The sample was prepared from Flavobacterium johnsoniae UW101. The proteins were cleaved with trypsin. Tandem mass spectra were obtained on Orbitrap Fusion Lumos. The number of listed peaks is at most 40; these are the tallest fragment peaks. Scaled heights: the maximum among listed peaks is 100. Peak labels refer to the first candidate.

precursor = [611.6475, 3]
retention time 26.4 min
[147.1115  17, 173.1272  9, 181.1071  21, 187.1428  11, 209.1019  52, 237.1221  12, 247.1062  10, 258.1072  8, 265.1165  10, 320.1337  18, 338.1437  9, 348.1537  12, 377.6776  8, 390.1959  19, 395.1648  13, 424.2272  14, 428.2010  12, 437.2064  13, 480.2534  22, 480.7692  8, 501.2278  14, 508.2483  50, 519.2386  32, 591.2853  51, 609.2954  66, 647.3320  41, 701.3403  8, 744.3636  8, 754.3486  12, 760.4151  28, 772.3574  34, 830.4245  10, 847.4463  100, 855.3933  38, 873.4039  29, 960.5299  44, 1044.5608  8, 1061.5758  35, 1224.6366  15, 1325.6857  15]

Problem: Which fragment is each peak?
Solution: 147.11 (y1) | 181.11 (a2) | 209.10 (b2) | 237.12 (int(TY-CO)) | 247.11 (int(TY-H2O)) | 258.11 (int(AEG)) | 265.12 (int(TY)) | 320.13 (b3-H2O) | 338.14 (b3) | 377.68 (b7-H2O++) | 390.20 (y3) | 395.16 (b4) | 424.23 (y7++) | 428.20 (b8-H2O++) | 437.21 (b8++) | 480.25 (a5) | 480.77 (y8++) | 501.23 (y4-H2O) | 508.25 (b5) | 519.24 (y4) | 591.29 (b6-H2O) | 609.30 (b6) | 647.33 (y5) | 744.36 (a7) | 754.35 (b7-H2O) | 760.42 (y6) | 772.36 (b7) | 830.42 (y7-NH3) | 847.45 (y7) | 855.39 (b8-H2O) | 873.40 (b8) | 960.53 (y8) | 1061.58 (y9) | 1224.64 (y10) | 1325.69 (y11)

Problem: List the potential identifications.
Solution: HAEGITYTLSLKENEK
Estimated confidence: near certain

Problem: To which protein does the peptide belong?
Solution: Non-specific serine/threonine protein kinase (Fjoh_1760, A5FJ22), residues 156 to 171.

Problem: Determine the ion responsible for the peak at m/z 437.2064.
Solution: m/z: 437.2064 | Ion: b8++ | Description: the first 8 residues (HAEGITYT), charge 2+

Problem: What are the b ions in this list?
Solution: b2, b3, b4, b5, b6, b7 and b8.